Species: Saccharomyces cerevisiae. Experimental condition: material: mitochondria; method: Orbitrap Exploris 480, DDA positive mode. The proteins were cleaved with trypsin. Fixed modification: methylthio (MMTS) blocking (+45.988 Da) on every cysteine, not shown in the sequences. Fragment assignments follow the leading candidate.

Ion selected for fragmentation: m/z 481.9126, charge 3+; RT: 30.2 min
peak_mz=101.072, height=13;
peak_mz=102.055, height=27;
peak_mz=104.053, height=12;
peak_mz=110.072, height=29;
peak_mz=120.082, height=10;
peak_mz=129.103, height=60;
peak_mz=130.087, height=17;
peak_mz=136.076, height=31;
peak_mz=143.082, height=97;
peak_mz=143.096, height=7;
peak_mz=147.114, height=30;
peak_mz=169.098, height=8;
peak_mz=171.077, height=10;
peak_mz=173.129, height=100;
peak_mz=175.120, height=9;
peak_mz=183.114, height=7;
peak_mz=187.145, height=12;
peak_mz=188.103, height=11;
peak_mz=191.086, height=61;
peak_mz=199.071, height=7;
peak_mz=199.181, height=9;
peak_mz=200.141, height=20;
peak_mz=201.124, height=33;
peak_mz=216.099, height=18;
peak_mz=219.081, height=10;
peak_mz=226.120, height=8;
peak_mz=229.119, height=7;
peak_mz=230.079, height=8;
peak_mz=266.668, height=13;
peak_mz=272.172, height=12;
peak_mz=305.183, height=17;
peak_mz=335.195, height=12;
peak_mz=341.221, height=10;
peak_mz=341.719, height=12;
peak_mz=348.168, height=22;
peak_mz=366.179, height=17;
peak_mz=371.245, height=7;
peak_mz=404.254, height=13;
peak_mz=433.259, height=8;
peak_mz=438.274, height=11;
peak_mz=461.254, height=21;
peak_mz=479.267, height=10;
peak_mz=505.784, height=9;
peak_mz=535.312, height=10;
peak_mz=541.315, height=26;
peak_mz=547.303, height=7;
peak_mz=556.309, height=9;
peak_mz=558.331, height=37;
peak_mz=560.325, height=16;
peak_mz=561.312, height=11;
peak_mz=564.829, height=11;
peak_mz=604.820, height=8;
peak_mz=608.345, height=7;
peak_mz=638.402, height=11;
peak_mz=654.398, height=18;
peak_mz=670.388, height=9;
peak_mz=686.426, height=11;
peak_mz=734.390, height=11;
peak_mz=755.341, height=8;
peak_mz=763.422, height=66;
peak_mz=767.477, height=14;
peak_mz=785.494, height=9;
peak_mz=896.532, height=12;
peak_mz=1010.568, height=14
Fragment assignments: 147.114 y1; 305.183 y3; 404.254 y4; 541.315 y5; 654.398 y6; 767.477 y7; 896.532 y8; 1010.568 y9; 505.784 y9 2+; 556.309 y10 2+; 219.081 b2; 129.103 y1-H2O; 130.087 y1-NH3; 200.141 y2-H2O; 201.124 y2-NH3; 547.303 y10-H2O 2+; 604.820 y11-NH3 2+; 191.086 a2; 102.055 imm E; 104.053 imm M; 110.072 imm H
Peptide: SMNTNELIHVSAK - 99%
Chemical formula: C60H102N18O21S; Share of listed intensity explained: 38%; Bond coverage: 10 of 12; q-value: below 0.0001; From protein: Protein PET20, mitochondrial (PET20, Q99373); Organism: Saccharomyces cerevisiae; Order not fixed by the main ion series: S1-M2, S11-A12